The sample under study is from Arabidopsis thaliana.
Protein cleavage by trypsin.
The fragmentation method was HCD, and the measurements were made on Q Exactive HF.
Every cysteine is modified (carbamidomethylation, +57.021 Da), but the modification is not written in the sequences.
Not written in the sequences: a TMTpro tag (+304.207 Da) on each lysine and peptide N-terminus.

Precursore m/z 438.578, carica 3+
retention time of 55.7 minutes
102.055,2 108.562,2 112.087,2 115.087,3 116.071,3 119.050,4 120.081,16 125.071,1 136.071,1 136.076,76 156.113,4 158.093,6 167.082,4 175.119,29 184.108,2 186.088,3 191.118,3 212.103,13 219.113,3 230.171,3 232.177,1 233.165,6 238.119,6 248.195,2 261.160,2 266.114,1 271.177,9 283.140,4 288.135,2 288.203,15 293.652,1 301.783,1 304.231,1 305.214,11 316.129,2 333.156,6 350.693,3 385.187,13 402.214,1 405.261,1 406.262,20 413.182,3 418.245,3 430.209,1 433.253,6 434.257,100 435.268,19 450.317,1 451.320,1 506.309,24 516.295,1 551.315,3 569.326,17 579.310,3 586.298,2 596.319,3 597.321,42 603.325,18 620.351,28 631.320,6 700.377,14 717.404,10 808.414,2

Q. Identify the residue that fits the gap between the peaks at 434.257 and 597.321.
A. The gap equals 163.064 and corresponds to tyrosine (Y), which has a residue mass of 163.063.

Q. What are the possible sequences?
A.
1) EYPNAFIR [confident, 99%]

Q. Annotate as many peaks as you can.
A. 102.055 imm. E, 112.087 imm. R-NH3, 120.081 imm. F, 136.076 imm. Y, 158.093 y1-NH3, 175.119 y1, 184.108 internal PN-CO, 186.088 internal NA, 191.118 internal AF-CO, 212.103 internal PN, 219.113 internal AF, 233.165 internal FI-CO, 261.160 internal FI, 271.177 y2-NH3, 283.140 internal PNA, 288.203 y2, 305.214 intact tag, 333.156 internal NAF, 350.693 y6-NH3++, 406.262 a1, 418.245 y3-NH3, 430.209 internal PNAF, 434.257 b1, 435.268 y3, 506.309 y4, 569.326 a2, 579.310 b2-H2O, 597.321 b2, 603.325 y5-NH3, 620.351 y5, 700.377 y6-NH3, 717.404 y6, 808.414 b4

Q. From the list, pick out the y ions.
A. y1, y2, y3, y4, y5 and y6.